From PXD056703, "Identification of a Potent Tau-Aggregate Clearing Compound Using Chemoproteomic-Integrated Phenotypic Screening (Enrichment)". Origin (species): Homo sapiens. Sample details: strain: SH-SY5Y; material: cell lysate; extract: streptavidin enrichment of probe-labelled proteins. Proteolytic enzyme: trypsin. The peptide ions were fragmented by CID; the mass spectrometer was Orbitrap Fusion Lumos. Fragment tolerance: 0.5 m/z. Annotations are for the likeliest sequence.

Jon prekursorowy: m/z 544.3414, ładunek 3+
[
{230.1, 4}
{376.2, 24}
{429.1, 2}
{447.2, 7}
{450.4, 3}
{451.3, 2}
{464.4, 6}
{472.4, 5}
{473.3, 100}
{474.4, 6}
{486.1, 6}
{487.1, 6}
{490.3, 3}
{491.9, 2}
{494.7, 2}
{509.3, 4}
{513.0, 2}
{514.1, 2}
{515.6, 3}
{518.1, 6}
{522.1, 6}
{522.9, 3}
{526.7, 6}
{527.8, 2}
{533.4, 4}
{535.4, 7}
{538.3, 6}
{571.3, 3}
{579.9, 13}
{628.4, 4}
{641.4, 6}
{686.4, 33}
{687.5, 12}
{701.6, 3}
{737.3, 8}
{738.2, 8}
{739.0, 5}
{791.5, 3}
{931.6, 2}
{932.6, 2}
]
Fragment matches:
m/z 473.3: b2+ or b4++
m/z 686.4: y4+
m/z 376.2: y1+
m/z 579.9: y6++
m/z 687.5: y4+ 13C
m/z 522.1: b5++
m/z 490.3: y2+
Top candidate: K(tmt)DK(tmt)DPVNK(tmt), fair, 70% or (tmt)-KDK(tmt)DPVNK(tmt), speculative, 5%
Observed mass: 1630.002 Da